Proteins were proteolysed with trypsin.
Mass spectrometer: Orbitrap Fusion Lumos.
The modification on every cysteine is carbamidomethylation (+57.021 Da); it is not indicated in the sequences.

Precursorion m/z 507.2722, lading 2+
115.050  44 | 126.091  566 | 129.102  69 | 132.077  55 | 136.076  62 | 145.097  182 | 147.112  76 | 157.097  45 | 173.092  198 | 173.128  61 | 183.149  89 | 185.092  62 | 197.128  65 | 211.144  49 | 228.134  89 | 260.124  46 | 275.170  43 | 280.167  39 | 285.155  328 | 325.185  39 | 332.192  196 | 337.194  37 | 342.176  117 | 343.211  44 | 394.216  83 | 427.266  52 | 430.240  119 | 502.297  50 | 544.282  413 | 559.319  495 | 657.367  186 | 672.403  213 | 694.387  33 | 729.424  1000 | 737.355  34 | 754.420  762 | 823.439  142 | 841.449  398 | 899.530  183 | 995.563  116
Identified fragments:
145.10  a2
173.09  b2
260.12  b3
325.19  int(PIN)
343.21  y3
430.24  y4
544.28  y5
657.37  y6
754.42  y7
823.44  y8-H2O
841.45  y8
Best match: TASPINSPAR
Confidence: 99%
Modified residues: none
Mass error: -0.3 ppm
Share of listed intensity explained: 37%
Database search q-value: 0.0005
Neutral mass: 1012.530 Da